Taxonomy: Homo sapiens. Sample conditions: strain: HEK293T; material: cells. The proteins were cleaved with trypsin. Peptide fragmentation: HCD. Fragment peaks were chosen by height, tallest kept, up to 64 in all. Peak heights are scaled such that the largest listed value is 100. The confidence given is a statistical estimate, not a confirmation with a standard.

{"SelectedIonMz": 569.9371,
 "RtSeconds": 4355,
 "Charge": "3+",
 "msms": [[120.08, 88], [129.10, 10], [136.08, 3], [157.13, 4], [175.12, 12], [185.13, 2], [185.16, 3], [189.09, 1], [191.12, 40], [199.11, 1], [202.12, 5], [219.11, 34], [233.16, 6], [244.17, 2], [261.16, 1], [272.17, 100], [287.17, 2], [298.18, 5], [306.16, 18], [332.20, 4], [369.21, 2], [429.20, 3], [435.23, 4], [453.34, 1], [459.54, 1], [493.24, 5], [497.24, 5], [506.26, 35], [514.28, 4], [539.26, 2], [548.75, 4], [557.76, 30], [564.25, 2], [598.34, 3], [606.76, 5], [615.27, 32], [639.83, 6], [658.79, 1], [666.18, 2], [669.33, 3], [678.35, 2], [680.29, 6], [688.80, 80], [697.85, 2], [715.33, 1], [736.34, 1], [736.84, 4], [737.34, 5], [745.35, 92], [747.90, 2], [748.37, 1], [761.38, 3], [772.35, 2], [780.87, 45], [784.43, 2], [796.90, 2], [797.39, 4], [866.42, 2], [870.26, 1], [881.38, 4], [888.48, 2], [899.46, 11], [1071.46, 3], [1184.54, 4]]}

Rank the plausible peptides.
FALFDEQHREEMR (prob. 99%)

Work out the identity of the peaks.
120.08 (imm. F), 157.13 (int(AL-CO)), 175.12 (y1+), 185.13 (int(AL)), 191.12 (a2+), 219.11 (b2+), 233.16 (int(LF-CO)), 261.16 (int(LF)), 306.16 (y2+), 332.20 (b3+), 429.20 (y6++), 459.54 (y10+++), 493.24 (y7++), 497.24 (y11+++), 548.75 (y8-H2O++), 557.76 (y8++), 564.25 (y4+), 606.76 (y9-NH3++), 615.27 (y9++), 680.29 (y10-NH3++), 688.80 (y10++), 736.34 (y11-H2O++), 736.84 (y11-NH3++), 737.34 (y11-NH3++ isotope), 745.35 (y11++), 772.35 (y12-NH3++), 780.87 (y12++)